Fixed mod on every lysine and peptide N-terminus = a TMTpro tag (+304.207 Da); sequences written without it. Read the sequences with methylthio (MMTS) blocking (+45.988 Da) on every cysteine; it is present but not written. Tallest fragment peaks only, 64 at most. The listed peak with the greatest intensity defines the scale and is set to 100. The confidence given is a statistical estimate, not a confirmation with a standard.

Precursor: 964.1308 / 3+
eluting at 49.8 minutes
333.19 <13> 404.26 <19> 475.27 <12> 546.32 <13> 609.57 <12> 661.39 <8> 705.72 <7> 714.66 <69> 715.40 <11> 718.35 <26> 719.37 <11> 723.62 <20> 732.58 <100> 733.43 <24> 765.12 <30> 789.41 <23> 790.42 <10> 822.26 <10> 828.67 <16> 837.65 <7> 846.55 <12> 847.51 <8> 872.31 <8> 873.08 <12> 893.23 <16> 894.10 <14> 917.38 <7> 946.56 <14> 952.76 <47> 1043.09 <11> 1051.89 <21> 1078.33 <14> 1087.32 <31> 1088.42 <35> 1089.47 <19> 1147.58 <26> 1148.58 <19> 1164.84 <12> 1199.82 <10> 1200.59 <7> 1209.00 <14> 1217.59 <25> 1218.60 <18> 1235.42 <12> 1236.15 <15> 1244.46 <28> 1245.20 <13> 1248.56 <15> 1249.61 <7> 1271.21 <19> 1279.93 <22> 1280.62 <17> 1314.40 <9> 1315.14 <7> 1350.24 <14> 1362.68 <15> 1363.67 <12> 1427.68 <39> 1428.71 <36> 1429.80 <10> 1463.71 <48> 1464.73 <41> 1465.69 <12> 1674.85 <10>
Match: NEGQLN[+0.9840]GETNTPIEGNQAGDAAASAR (prob. 0.90)
Molecular formula: C110[13C]7H189N35[15N]2O48
Matched intensity: 73%
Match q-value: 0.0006
Protein: Protein SON (SON, P18583)
Location: 29-54
Observed mass: 2889.371 Da
Order not fixed by the main ion series: N1-L5, N6-E8, P12-I13, G15-N16, S24-R26
Peaks accounted for:
333.19 <13>[y3] 404.26 <19>[y4] 475.27 <12>[y5] 546.32 <13>[y6] 609.57 <12>[y13 2+] 661.39 <8>[y7] 705.72 <7>[unassigned] 714.66 <69>[y15 2+] 715.40 <11>[b4-H2O] 718.35 <26>[y8] 719.37 <11>[y8 isotope] 723.62 <20>[unassigned] 732.58 <100>[b11 2+] 733.43 <24>[unassigned] 765.12 <30>[y16 2+] 789.41 <23>[y9] 790.42 <10>[y9 isotope] 822.26 <10>[y17 2+] 828.67 <16>[b13-H2O 2+] 837.65 <7>[b13 2+] 846.55 <12>[b5] 847.51 <8>[b5 isotope] 872.31 <8>[y18 2+] 873.08 <12>[unassigned] 893.23 <16>[unassigned] 894.10 <14>[unassigned] 917.38 <7>[y10] 946.56 <14>[unassigned] 952.76 <47>[unassigned] 1043.09 <11>[unassigned] 1051.89 <21>[b17 2+] 1078.33 <14>[unassigned] 1087.32 <31>[b18 2+] 1088.42 <35>[y12] 1089.47 <19>[y12 isotope] 1147.58 <26>[b8] 1148.58 <19>[b8 isotope] 1164.84 <12>[unassigned] 1199.82 <10>[b21-H2O 2+] 1200.59 <7>[unassigned] 1209.00 <14>[b21 2+] 1217.59 <25>[y13] 1218.60 <18>[y13 isotope] 1235.42 <12>[unassigned] 1236.15 <15>[unassigned] 1244.46 <28>[b22 2+] 1245.20 <13>[unassigned] 1248.56 <15>[b9] 1249.61 <7>[b9 isotope] 1271.21 <19>[unassigned] 1279.93 <22>[b23 2+] 1280.62 <17>[unassigned] 1314.40 <9>[unassigned] 1315.14 <7>[unassigned] 1350.24 <14>[unassigned] 1362.68 <15>[b10] 1363.67 <12>[b10 isotope] 1427.68 <39>[y15] 1428.71 <36>[y15 isotope] 1429.80 <10>[unassigned] 1463.71 <48>[b11] 1464.73 <41>[b11 isotope] 1465.69 <12>[unassigned] 1674.85 <10>[unassigned]

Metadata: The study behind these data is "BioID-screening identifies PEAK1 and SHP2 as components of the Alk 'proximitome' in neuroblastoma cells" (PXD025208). organism=Homo sapiens. Sample details: strain: neuroblastoma cell line expressing inducible ALK-BirA*; material: cells; extract: streptavidin pull-down of biotinylated proteins. enzyme=trypsin. Note that the data were acquired on Orbitrap Fusion Lumos with CID fragmentation. Fragments were measured at unit resolution, so match them within 0.5 m/z.